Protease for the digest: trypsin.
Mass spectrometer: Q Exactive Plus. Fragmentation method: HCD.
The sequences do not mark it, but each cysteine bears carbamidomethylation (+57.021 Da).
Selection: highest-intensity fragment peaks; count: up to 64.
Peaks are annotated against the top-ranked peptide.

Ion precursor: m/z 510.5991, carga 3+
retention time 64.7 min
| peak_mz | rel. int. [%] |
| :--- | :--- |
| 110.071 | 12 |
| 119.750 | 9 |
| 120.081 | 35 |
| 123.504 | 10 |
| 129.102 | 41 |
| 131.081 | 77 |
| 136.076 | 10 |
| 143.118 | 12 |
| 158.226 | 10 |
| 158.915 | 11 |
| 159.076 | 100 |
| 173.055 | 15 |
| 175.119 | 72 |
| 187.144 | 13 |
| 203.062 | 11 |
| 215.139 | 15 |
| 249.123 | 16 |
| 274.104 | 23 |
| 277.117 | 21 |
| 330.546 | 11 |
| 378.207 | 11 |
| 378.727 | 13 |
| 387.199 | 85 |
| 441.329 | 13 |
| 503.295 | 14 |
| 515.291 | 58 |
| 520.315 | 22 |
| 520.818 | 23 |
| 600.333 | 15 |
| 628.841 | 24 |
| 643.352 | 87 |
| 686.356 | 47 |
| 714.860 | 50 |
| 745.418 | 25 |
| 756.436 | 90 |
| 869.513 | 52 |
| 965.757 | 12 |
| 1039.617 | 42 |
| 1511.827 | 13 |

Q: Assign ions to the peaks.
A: 175.119 = y1 +R; 387.199 = y3 +PD; 515.291 = y4 +K; 643.352 = y5 +Q; 756.436 = y6 +L; 378.727 = y6 2+; 869.513 = y7 +L; 1039.617 = y9 +GL; 520.315 = y9 2+; 600.333 = y10 2+ +C; 628.841 = y11 2+ +G; 686.356 = y12 2+ +D; 714.860 = y13 2+ +G; 159.076 = b2 +TG; 274.104 = b3 +D; 131.081 = a2; 173.055 = internal GD; 520.818 = y9 2+ M+1

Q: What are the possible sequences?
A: TGDGCGLLLQKPDR, very likely

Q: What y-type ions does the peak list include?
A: y1, y3, y4, y5, y6, y7, y9, y10, y11, y12 and y13.

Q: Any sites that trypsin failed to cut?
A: None.

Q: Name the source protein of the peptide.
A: Glutamate synthase [NADPH] large chain (gltB, P09831, Escherichia coli), residues 51 to 64.

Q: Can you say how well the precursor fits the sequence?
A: The calculated m/z comes out at 510.5962, for an error of +5.7 ppm.